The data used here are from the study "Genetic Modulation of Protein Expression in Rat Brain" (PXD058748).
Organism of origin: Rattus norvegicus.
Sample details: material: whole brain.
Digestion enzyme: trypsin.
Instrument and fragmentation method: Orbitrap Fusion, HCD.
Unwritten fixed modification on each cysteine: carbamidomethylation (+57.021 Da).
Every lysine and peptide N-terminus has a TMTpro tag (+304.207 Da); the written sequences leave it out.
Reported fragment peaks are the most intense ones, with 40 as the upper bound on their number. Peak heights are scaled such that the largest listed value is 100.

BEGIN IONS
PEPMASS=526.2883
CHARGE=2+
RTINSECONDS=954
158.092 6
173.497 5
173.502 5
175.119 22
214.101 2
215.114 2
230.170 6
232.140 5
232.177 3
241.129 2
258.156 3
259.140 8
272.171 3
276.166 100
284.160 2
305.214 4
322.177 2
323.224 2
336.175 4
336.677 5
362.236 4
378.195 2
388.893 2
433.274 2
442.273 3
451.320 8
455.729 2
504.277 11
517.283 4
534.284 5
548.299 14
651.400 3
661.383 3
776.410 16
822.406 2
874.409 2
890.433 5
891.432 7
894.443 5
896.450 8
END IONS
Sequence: GADLDTR
Est. probability: 0.98
Formula: C37[13C]7H75N11[15N]2O16
Error: -0.9 ppm
Intensity explained: 66%
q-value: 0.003
Protein: Netrin receptor UNC5A (Unc5a, O08721)
Protein positions: 336-342
Organism: Rattus norvegicus
Neutral mass: 1050.562 Da
Annotation:
158.092 y1-NH3+
175.119 y1+
258.156 y2-H2O+
259.140 y2-NH3+
276.166 y2+
305.214 intact tag
362.236 b1+
433.274 b2+
504.277 y4+
517.283 precursor-H2O++
548.299 b3+
661.383 b4+
776.410 b5+